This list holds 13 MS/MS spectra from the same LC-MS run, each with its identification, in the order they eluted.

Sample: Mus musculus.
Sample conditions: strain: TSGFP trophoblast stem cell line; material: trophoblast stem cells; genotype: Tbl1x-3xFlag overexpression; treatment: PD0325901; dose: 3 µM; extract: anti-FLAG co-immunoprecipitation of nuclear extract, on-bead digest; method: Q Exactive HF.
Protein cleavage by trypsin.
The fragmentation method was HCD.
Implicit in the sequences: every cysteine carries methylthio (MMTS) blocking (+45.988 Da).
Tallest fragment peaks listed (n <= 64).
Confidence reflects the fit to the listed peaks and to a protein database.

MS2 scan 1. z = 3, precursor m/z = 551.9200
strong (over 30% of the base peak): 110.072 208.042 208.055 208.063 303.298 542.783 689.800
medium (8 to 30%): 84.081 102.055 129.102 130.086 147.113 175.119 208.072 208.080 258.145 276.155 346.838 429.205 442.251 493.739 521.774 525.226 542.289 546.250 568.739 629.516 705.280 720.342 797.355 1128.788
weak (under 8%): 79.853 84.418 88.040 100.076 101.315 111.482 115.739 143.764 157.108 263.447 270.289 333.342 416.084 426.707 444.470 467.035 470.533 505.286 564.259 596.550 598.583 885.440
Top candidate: REEASSHHDSLEEK
Probability correct: 90%
Not ruled out: nothing close
Modifications: none | Monoisotopic mass: 1652.7390 Da | Explained intensity: 35% | Taxon: Mus musculus
Annotated peaks: H immonium 110.07, b12^2 689.80, y1-H2O 129.10, b7 797.36, K-NH3 immonium 84.08, y2-H2O 258.15, y7^2 429.21, b10^2 568.74, y1-NH3 130.09, y2 276.16, y1 147.11, E immonium 102.06, precursor-NH3^3 546.25, b9^2 525.23, y6 720.34, D immonium 88.04

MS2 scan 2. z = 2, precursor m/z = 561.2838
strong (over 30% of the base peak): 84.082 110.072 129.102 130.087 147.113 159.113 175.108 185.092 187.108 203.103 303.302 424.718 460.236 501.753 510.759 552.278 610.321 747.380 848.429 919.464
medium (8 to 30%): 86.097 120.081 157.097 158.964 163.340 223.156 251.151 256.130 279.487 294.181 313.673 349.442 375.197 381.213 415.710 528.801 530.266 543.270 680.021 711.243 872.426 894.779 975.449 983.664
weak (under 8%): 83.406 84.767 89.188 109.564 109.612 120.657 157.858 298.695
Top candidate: TTATHTQSFK
Probability correct: 99%
Not ruled out: nothing close
Modifications: none | Monoisotopic mass: 1120.5513 Da | Explained intensity: 62% | Taxon: Mus musculus
Annotated peaks: H immonium 110.07, b2 203.10, y8 919.46, y1 147.11, precursor-H2O^2 552.28, y1-H2O 129.10, y1-NH3 130.09, y5 610.32, y9^2 510.76, y7 848.43, y7^2 424.72, y6 747.38, a2 175.11, K-NH3 immonium 84.08, b2-H2O 185.09, y8^2 460.24, y9-H2O^2 501.75, b3-H2O 256.13, F immonium 120.08, y2 294.18, y3 381.21, b9 975.45, y7-H2O^2 415.71

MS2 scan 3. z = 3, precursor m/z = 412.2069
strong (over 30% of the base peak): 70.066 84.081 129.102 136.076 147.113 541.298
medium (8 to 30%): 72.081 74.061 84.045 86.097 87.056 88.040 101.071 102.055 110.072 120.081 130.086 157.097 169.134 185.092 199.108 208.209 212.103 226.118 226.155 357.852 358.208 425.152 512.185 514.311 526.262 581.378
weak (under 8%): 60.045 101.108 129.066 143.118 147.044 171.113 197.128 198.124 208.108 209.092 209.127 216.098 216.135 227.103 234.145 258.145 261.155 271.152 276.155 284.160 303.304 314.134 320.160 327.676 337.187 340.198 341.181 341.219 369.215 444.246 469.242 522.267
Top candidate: SKPSSQFDPNK
Probability correct: 98%
Not ruled out: nothing close
Modifications: none | Monoisotopic mass: 1233.5990 Da | Explained intensity: 48% | Taxon: Mus musculus
Annotated peaks: y1-H2O 129.10, K-NH3 immonium 84.08, P immonium 70.07, y1 147.11, y3 358.21, Q-NH3 immonium 84.05, F immonium 120.08, y1-NH3 130.09, b3^2 157.10, D immonium 88.04, N immonium 87.06, y1^2 74.06, b2-NH3 199.11, Q immonium 101.07, a1 60.05, b2 216.14, b2-H2O 198.12, y2 261.16, y3-H2O 340.20, K immonium 101.11, b5-H2O 469.24, y3-NH3 341.18

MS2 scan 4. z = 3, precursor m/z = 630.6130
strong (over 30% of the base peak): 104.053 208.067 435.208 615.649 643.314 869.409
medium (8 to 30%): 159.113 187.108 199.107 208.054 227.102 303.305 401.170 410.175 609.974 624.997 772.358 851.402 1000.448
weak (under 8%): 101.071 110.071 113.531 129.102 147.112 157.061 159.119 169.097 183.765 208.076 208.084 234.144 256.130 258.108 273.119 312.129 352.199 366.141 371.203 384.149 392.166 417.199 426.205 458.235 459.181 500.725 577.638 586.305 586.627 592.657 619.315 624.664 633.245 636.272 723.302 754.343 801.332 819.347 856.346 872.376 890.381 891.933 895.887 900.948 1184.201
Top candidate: VSSSEQNSAMPEGGASHSK
Probability correct: 99%
Not ruled out: nothing close
Modifications: none | Monoisotopic mass: 1888.8221 Da | Explained intensity: 57% | Taxon: Mus musculus
Annotated peaks: y9 869.41, y9^2 435.21, y7 643.31, M immonium 104.05, y8 772.36, int. PE 227.10, b2 187.11, a2 159.11, y10 1000.45, int. PE-CO 199.11, y9-H2O 851.40, y3 371.20, y9-H2O^2 426.21, y1-H2O 129.10, b8-H2O 801.33, H immonium 110.07, y8-H2O 754.34, y1 147.11, b3-H2O 256.13, y2 234.14, y10^2 500.73, int. NSA 273.12, b9 890.38, b2-H2O 169.10, b8 819.35, int. SHS 312.13, int. SEQN 459.18, y18^2 895.89, int. EQ 258.11, Q immonium 101.07, y4 458.24

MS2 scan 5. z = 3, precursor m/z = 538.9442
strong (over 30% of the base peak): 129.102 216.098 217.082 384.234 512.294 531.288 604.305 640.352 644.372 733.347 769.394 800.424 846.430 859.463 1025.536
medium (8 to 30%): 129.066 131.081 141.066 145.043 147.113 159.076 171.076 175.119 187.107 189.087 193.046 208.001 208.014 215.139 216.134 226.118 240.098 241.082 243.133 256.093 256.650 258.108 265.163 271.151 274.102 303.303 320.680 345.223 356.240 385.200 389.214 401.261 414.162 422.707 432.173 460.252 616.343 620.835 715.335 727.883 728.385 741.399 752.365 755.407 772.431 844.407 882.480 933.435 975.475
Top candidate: RNLQQELESQNQK
Probability correct: 99%
Not ruled out: nothing close
Modifications: none | Monoisotopic mass: 1613.8121 Da | Explained intensity: 43% | Taxon: Mus musculus
Annotated peaks: b6 769.39, y6 733.35, b4 512.29, y5 604.31, b5 640.35, y7 846.43, b3 384.23, y1-H2O 129.10, b4^2 256.65, a6 741.40, y3 389.21, y1 147.11, y8 975.48, y6-H2O 715.34, b6-NH3 752.37, b5^2 320.68, b7 882.48, b6^2 385.20, b2 271.15, a3 356.24

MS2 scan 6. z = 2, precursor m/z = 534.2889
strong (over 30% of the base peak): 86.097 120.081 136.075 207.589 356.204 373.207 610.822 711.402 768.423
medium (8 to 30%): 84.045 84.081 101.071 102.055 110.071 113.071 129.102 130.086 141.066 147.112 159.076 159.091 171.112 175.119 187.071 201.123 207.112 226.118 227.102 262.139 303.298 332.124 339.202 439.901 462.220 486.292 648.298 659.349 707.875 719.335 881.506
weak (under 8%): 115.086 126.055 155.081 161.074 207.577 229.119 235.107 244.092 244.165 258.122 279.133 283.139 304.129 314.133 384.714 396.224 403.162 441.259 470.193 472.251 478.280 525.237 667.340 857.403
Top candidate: ADLGPQLPEK
Probability correct: 99%
Not ruled out: nothing close
Modifications: none | Monoisotopic mass: 1066.5659 Da | Explained intensity: 50% | Taxon: Mus musculus
Annotated peaks: L/I immonium 86.10, y7 768.42, y3 373.21, y6 711.40, y6^2 356.20, y1 147.11, y1-H2O 129.10, b2 187.07, K-NH3 immonium 84.08, y4 486.29, y1-NH3 130.09, E-H2O immonium 84.05, E immonium 102.06, a2 159.08, y8 881.51, Q immonium 101.07, int. PQL 339.20, y8^2 441.26, int. GPQ 283.14, y7^2 384.71, int. LGPQ 396.22

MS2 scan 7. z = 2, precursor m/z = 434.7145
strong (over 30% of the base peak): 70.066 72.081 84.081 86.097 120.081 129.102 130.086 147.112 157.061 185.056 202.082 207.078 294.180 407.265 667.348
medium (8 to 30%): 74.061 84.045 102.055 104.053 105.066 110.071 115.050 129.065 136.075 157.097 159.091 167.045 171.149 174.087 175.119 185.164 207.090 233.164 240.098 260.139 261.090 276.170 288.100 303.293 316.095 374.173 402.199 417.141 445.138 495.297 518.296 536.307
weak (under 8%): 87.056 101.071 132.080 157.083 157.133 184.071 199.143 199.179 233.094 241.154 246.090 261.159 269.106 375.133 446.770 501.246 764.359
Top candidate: SNMEIFK
Probability correct: 99%
Not ruled out: nothing close
Modifications: none | Monoisotopic mass: 867.4160 Da | Explained intensity: 61% | Taxon: Mus musculus
Annotated peaks: y1 147.11, y2 294.18, L/I immonium 86.10, y1-H2O 129.10, b2 202.08, y1-NH3 130.09, F immonium 120.08, K-NH3 immonium 84.08, y5 667.35, y3 407.27, b2-NH3 185.06, b3-NH3 316.10, y4 536.31, int. MEI 374.17, int. ME 261.09, b4-NH3 445.14, M immonium 104.05, E-H2O immonium 84.05, a2 174.09, int. IF-CO 233.16, E immonium 102.06, y2-H2O 276.17, y4-H2O 518.30, y6-NH3 764.36, int. NME 375.13, int. NM 246.09, int. ME-CO 233.09, int. IF 261.16, b2-H2O 184.07, N immonium 87.06

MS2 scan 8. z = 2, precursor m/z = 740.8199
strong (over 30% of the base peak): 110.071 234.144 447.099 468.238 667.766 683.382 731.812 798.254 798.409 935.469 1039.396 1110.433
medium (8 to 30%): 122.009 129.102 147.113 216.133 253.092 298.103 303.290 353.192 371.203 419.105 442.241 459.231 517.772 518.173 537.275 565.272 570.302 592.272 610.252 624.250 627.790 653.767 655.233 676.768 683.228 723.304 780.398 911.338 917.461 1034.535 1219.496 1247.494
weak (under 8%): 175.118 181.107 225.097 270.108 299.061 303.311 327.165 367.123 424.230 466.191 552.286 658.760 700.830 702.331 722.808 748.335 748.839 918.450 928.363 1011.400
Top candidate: [Gln->pyro-Glu]-QDACVHDLQAHSK
Probability correct: 99%
Not ruled out: nothing close
Modifications: cyclisation to pyroglutamate on the N-terminus | Monoisotopic mass: 1479.6235 Da | Explained intensity: 86% | Taxon: Mus musculus
Annotated peaks: H immonium 110.07, y8 935.47, b10 1110.43, y7 798.41, y8^2 468.24, precursor-H2O^2 731.81, y2 234.14, b7 798.25, b4 447.10, b9 1039.40, b12^2 667.77, y6 683.38, b6 683.23, y3 371.20, a4 419.11, y4 442.24, y11^2 627.79, b8 911.34, b3 298.10, b11^2 624.25, y1-H2O 129.10, b11 1247.49, y9^2 517.77, y10^2 592.27, y8-H2O^2 459.23, a6 655.23, y5 570.30, y1 147.11, y9 1034.54, y8-H2O 917.46, a11 1219.50, y2-H2O 216.13, y7-H2O 780.40, int. HD 253.09, y3-H2O 353.19, int. HS 225.10, a3 270.11, b12-H2O^2 658.76, y4-H2O 424.23, y5-H2O 552.29, a9 1011.40, y8-NH3 918.45

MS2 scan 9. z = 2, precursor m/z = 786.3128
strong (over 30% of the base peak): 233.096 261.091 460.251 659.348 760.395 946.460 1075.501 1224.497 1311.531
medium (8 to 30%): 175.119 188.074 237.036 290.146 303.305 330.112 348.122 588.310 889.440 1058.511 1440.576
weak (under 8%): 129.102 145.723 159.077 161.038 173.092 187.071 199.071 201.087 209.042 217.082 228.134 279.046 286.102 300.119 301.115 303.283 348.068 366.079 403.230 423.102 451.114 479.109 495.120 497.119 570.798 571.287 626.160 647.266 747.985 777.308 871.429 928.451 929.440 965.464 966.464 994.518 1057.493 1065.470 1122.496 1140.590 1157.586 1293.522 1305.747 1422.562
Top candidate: MESCEGETAQGLDR
Probability correct: 99%
Not ruled out: nothing close
Modifications: only the fixed ones | Monoisotopic mass: 1570.6062 Da | Explained intensity: 87% | Taxon: Mus musculus
Annotated peaks: y9 946.46, y12 1311.53, b2 261.09, y7 760.40, a2 233.10, y10 1075.50, y11 1224.50, y6 659.35, y4 460.25, y1 175.12, b3 348.12, y5 588.31, y8 889.44, int. SC 237.04, y2 290.15, b3-H2O 330.11, y13 1440.58, y5-NH3 571.29, int. SC-CO 209.04, int. ESC 366.08, y10-H2O 1057.49, y12-H2O 1293.52, y9-H2O 928.45, int. CE 279.05, int. ESC-H2O 348.07, int. EG 187.07, b4-H2O 479.11, int. ES-H2O 199.07, int. ES 217.08, y13-H2O 1422.56, y12-H2O^2 647.27, y8-H2O 871.43, int. ESCE 495.12, int. SCEG 423.10, int. TA 173.09, precursor-H2O^2 777.31, int. EG-CO 159.08, b5 626.16, y9-NH3 929.44, b4 497.12, y3 403.23

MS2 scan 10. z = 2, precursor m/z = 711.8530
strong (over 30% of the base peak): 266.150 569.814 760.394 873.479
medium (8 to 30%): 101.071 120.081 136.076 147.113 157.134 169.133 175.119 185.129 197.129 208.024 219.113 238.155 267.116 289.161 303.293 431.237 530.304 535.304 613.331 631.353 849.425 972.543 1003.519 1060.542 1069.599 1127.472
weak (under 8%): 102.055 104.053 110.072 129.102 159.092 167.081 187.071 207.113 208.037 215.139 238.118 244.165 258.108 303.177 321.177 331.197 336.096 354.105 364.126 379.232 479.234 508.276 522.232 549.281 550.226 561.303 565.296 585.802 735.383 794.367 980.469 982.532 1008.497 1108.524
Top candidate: FSQGPNNISFSPK
Probability correct: 90%
Not ruled out: nothing close
Modifications: none | Monoisotopic mass: 1421.6939 Da | Explained intensity: 12% | Taxon: Mus musculus
Annotated peaks: F immonium 120.08, y10 1060.54, Q immonium 101.07, y1 147.11, y9 1003.52, y1-H2O 129.10, y5 565.30, y3 331.20, y2 244.17, a2 207.11, y11-H2O^2 585.80

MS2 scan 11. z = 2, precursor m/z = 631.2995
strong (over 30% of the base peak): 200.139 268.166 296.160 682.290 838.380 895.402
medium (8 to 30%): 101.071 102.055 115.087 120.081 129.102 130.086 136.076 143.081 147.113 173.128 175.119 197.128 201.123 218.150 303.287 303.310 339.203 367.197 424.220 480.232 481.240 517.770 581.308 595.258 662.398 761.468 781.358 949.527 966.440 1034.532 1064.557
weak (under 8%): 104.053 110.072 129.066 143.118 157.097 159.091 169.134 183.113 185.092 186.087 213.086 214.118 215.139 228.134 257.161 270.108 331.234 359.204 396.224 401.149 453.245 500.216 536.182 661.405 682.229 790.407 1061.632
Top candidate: [Gln->pyro-Glu]-QLAAGGVSDCLAK
Probability correct: 99%
Not ruled out: nothing close
Modifications: cyclisation to pyroglutamate on the N-terminus | Monoisotopic mass: 1260.5842 Da | Explained intensity: 71% | Taxon: Mus musculus
Annotated peaks: y9 895.40, b3 296.16, y6 682.29, y8 838.38, a3 268.17, y2-H2O 200.14, b4 367.20, b6 481.24, b5 424.22, y2 218.15, y10 966.44, y1-H2O 129.10, y1 147.11, int. AA-CO 115.09, y4 480.23, a2 197.13, a4 339.20, y7 781.36, int. AA 143.08, y1-NH3 130.09, y2-NH3 201.12, y5 595.26, Q immonium 101.07, a5 396.22, y3 331.23, int. AG 129.07, int. GGV 214.12, int. AGG 186.09, a6 453.25, int. GV 157.10

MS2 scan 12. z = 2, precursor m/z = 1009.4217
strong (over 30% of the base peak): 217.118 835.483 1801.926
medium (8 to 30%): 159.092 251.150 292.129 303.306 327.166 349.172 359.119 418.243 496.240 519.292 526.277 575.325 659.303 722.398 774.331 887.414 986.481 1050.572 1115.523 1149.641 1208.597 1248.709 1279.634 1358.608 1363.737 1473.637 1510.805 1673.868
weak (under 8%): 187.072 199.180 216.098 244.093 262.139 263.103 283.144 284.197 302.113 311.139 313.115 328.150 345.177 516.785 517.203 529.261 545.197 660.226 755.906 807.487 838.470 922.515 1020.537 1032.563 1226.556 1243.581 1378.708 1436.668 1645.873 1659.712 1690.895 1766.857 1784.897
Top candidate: ADGDWDDQEVLDYFSDK
Probability correct: 99%
Not ruled out: nothing close
Modifications: none | Monoisotopic mass: 2016.8225 Da | Explained intensity: 28% | Taxon: Mus musculus
Annotated peaks: y7 887.41, y12 1473.64, y6 774.33, y9 1115.52, y5 659.30, y4 496.24, y8 986.48, y3 349.17, W immonium 159.09, y11 1358.61, b4 359.12, b3 244.09, a5 517.20, y10 1243.58, y10-NH3 1226.56, a3 216.10, y13 1659.71, b6 660.23, y2 262.14, b2 187.07, b5 545.20
Likely co-fragmented peptide: IIGLDQVAGMSETALPGAFK (2+), giving b3 284.20, y5 519.29, y10 1020.54, y12 1208.60, y13 1279.63, y14 1378.71

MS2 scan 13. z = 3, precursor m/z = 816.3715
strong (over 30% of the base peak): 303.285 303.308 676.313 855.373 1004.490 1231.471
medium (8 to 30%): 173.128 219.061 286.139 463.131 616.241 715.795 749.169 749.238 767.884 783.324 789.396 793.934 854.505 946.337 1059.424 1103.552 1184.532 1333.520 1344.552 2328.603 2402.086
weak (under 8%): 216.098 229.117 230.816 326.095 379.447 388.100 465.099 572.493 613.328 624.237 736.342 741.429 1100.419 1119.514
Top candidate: WNHDCLMIDGLVSQLGDEVEK
Probability correct: 90%
Not ruled out: nothing close
Modifications: only the fixed ones | Monoisotopic mass: 2446.0967 Da | Explained intensity: 38% | Taxon: Mus musculus
Annotated peaks: y9 1004.49, b10 1231.47, y6 676.31, b7 946.34, y7 789.40, y10 1103.55, b11 1344.55, b8 1059.42, b10^2 616.24, int. IDG 286.14